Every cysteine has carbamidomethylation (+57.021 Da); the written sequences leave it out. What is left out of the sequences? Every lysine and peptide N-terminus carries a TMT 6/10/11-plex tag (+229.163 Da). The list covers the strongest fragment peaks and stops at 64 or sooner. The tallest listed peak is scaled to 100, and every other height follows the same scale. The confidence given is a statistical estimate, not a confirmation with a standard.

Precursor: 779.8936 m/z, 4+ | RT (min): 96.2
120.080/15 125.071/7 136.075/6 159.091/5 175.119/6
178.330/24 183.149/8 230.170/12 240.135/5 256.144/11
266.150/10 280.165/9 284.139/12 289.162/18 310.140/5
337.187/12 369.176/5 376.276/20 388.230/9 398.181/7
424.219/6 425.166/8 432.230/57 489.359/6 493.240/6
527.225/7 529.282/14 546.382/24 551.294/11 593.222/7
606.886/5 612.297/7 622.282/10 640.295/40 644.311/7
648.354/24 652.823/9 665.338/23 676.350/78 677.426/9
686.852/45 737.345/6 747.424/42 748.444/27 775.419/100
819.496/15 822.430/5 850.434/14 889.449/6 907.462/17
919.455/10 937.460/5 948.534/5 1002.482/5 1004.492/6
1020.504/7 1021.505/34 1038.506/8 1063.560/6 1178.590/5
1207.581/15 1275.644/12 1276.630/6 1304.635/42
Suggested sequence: SDPFVPPAASSEPLSTPWNELNYVGGR (0.99)
Mods: only the fixed ones
Theoretical neutral mass: 3115.5454 Da
Error: -0.0 ppm
Intensity explained: 62%
Cleavages seen: 13 of 26
Species: Homo sapiens
Order not fixed by the main ion series: S1-D2, P6-T16, E20-L21
What each peak is: 120.08 = imm(F) | 136.08 = imm(Y) | 159.09 = imm(W) | 175.12 = y1 | 230.17 = whole tag | 240.14 = int PAA | 256.14 = int PW-28 | 266.15 = int PPA | 284.14 = int PW | 289.16 = y3 | 337.19 = int PPAA | 388.23 = y4 | 398.18 = int PWN | 424.22 = int PPAAS | 432.23 = b2 | 527.23 = int PWNE | 529.28 = b3 | 551.29 = y5 | 644.31 = y11-17(2+) | 648.35 = a4 | 652.82 = y11(2+) | 665.34 = y6 | 676.35 = b4 | 747.42 = a5 | 775.42 = b5 | 889.45 = y8-18 | 907.46 = y8 | 1021.51 = y9 | 1207.58 = y10 | 1304.64 = y11

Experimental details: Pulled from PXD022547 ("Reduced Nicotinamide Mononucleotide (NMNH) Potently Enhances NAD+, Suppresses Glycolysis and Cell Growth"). The origin of the sample is Homo sapiens. The sample: material: cultured cells. The proteins underwent trypsin digestion. Which instrument and fragmentation? Orbitrap Fusion Lumos and HCD.